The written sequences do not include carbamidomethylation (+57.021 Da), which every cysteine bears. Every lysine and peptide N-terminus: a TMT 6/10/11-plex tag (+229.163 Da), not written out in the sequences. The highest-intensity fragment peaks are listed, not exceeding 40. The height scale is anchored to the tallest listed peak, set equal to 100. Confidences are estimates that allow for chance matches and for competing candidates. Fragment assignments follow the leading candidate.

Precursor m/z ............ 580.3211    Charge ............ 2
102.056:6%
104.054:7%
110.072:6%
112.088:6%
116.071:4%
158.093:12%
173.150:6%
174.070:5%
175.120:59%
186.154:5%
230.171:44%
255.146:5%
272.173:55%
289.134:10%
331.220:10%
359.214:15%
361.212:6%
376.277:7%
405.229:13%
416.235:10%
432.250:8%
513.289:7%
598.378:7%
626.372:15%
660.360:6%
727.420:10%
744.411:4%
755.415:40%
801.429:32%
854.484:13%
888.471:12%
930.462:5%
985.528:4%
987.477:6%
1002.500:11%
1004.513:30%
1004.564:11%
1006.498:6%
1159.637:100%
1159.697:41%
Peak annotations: 175.120: y1 | 405.229: y3 | 744.411: y6 | 801.429: y7 | 359.214: b1 | 416.235: b2 | 513.289: b3 | 626.372: b4 | 755.415: b5 | 854.484: b6 | 985.528: b7 | 158.093: y1-NH3 | 289.134: y2-NH3 | 331.220: a1 | 598.378: a4 | 727.420: a5 | 1159.637: precursor | 102.056: Imm-E | 104.054: Imm-M | 112.088: Imm-R-NH3 | 230.171: cleaved tag
Candidates, best first:
- EGPLEVMR, probability 99%
Modifications: only the fixed ones | Chemical formula: C47[13C]4H87N12[15N]O15S | Matched intensity: 65% | Cleavages seen: 7 of 7 | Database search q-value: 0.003 | Source protein: Cupin domain-containing protein (H16_B1269, Q0K1R5) | Protein's organism: Cupriavidus necator | Precursor neutral mass: 1158.628 Da | Residues whose order the peaks leave open: none

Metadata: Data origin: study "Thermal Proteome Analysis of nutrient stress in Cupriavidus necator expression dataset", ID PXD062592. Source organism: Cupriavidus necator H16. Conditions of this sample: strain: H16; material: cells. Cleaved with trypsin. The instrument was Q Exactive. The peak lists were processed by MaxQuant, which moves fragments of known charge to their 1+ m/z.